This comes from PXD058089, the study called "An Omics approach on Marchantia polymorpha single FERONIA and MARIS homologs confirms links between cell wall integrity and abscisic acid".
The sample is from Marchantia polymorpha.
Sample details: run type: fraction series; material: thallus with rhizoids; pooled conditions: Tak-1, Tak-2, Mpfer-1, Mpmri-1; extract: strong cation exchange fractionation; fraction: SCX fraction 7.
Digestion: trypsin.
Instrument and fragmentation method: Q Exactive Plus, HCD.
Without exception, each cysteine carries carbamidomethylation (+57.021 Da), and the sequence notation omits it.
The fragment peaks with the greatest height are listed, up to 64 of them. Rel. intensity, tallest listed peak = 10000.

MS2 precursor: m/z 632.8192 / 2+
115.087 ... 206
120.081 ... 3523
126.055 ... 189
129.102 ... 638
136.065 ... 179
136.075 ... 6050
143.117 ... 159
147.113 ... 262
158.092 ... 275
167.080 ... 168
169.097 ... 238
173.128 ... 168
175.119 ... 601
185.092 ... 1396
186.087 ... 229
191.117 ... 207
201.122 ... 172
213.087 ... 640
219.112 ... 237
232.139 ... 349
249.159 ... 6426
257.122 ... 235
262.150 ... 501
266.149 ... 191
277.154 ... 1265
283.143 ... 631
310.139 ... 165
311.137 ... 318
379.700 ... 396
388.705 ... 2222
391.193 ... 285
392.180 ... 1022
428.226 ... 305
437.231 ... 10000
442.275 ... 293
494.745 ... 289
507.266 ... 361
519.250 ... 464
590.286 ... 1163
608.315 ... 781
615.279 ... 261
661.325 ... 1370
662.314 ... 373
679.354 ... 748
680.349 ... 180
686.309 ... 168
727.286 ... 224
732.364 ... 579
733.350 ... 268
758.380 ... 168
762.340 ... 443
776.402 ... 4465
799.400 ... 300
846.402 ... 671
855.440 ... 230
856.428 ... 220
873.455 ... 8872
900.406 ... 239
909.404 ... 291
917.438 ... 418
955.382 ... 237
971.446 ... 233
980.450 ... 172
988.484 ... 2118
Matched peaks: [(437.231, "y8(2+)"), (873.455, "y8"), (249.159, "a2"), (136.075, "immonium Y"), (776.402, "y7"), (120.081, "immonium F"), (388.705, "y7(2+)"), (988.484, "y9"), (185.092, "int DP-CO"), (277.154, "b2"), (392.180, "b3"), (608.315, "y5"), (679.354, "y6"), (213.087, "int DP"), (175.119, "y1"), (379.700, "y7-H2O(2+)"), (507.266, "y4"), (232.139, "y2"), (428.226, "y8-H2O(2+)"), (494.745, "y9(2+)"), (158.092, "y1-NH3"), (169.097, "int PA"), (855.440, "y8-H2O"), (186.087, "int QG"), (856.428, "y8-NH3"), (266.149, "int PPA"), (310.139, "int DPP")]
Candidate peptides:
1. YIDPPATFQGR: 0.99
Modified residues: none | Calculated monoisotopic mass: 1263.6248 Da | Precursor mass error: -0.7 ppm | Explained intensity: 80% | Bonds covered: 8 of 10 | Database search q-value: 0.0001 | Observed mass: 1263.624 Da
Apparently also in the isolation window: GNKDEAFFAANAAAQESR, 3+, precursor 632.97. Ions: y2 262.150, y3 391.193, y4 519.250, y5 590.286, y6 661.325, y7 732.364, b7 762.340, y8 846.402, b8 909.404, y9 917.438, b9 980.450